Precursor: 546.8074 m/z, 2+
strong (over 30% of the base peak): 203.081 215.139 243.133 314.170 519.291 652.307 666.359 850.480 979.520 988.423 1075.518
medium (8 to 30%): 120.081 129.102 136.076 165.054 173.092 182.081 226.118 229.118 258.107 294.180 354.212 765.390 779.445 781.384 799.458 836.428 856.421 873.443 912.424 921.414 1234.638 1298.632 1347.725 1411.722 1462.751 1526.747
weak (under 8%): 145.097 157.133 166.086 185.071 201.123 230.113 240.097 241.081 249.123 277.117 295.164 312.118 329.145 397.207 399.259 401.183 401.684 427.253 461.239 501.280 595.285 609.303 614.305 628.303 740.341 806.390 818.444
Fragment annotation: 120.081 -> Imm-F, 166.086 -> y1+, 215.139 -> a2+, 226.118 -> int. PQ, 243.133 -> b2+, 294.180 -> y2+, 314.170 -> b3+, 354.212 -> int. PQK, 399.259 -> a4+, 427.253 -> b4+, 461.239 -> int. EALF, 501.280 -> y4-H2O+, 519.291 -> y4+, 666.359 -> y5+, 779.445 -> y6+, 850.480 -> y7+, 979.520 -> y8+
Possible sequences:
1. IEALFPQKF, high
Chemical formula: C54H81N11O13
Precursor error: -1.2 ppm
Matched intensity: 47%
Cleavages seen: 7 of 8
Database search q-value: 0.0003
From protein: DNA annealing helicase and endonuclease ZRANB3 (ZRANB3, Q5FWF4)
Taxon: Homo sapiens
Neutral mass: 1091.600 Da
Probable co-eluting peptide: ATDFKFAMY [z=2] - 173.092 -> b2+, 182.081 -> y1+, 781.384 -> b7+, 806.390 -> y6+, 912.424 -> b8+, 921.414 -> y7+

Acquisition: Species of origin: Homo sapiens. Sample conditions: strain: C8166; material: T cell line cells; treatment: HIV-1 IIIB infection; extract: HLA class I-bound peptides (W6/32 immunoprecipitation). No protease was added before measurement. Acquisition was done on Orbitrap Fusion Lumos.